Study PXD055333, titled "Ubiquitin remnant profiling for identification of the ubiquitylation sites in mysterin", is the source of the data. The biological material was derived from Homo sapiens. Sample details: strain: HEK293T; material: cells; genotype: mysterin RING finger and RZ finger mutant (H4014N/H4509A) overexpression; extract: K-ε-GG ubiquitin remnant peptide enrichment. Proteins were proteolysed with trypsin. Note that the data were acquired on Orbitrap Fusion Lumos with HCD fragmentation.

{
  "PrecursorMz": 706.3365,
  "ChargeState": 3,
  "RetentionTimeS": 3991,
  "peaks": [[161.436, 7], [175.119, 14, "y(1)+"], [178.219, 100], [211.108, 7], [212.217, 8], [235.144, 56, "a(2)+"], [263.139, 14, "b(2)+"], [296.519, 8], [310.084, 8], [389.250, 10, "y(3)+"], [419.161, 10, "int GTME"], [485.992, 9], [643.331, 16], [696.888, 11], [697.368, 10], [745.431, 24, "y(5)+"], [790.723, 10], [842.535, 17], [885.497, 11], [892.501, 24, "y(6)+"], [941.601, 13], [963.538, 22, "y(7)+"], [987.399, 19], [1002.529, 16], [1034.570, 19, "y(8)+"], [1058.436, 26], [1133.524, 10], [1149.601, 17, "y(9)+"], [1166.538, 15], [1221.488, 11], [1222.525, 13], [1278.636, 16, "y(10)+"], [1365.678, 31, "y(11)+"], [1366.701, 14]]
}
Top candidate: YVGTMEASEDAAFNK(+114.04)ITR
ID confidence: very high
Other contenders: none
Calculated monoisotopic mass: 2115.9895 Da; Error: -0.9 ppm; Matched intensity: 42%; Backbone bonds with an ion: 10 of 17; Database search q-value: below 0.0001; Protein: Ankyrin repeat domain-containing protein 27 (ANKRD27, Q96NW4); Taxon: Homo sapiens